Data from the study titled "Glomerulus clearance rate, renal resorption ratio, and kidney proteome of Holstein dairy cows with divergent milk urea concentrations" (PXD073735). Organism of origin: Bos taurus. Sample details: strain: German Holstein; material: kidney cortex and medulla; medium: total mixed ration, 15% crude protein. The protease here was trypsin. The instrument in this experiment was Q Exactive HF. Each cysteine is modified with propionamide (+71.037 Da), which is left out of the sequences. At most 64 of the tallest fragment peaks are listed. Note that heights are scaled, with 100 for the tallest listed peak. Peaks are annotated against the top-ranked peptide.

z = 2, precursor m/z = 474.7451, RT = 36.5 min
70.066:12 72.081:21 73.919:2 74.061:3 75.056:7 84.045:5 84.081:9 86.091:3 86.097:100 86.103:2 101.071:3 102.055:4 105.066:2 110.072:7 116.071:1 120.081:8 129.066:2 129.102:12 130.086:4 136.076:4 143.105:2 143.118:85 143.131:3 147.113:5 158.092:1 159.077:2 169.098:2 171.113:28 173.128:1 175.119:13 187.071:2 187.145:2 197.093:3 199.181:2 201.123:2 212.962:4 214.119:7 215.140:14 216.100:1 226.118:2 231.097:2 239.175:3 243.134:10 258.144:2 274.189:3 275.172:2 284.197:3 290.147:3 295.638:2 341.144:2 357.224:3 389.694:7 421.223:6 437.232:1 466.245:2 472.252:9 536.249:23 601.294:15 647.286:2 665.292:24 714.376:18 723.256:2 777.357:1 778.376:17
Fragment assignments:
  175.119 y(1)
  274.189 y(2)
  421.223 y(3)
  536.249 y(4)
  665.292 y(5)
  778.376 y(6)
  389.694 y(6)++
  171.113 b(2)
  284.197 b(3)
  158.092 y(1)-NH3
  357.224 y(3)-CH4SO
  472.252 y(4)-CH4SO
  601.294 y(5)-CH4SO
  647.286 y(5)-H2O
  714.376 y(6)-CH4SO
  437.232 y(7)-H2O++
  143.118 a(2)
  215.140 internal LE-CO
  243.134 internal LE
  72.081 immonium V
  84.045 immonium E-H2O
  86.097 immonium L/I
  102.055 immonium E
Ranking:
- GILEDM(ox)VR - 0.99
Theoretical neutral mass: 947.4746 Da; Explained intensity: 74%; Source protein: Long-chain-fatty-acid--CoA ligase (ACSL1, A0AAA9TPD6); Protein positions: 704-711; Protein's organism: Bos taurus; Stretches of unproven order: G1-I2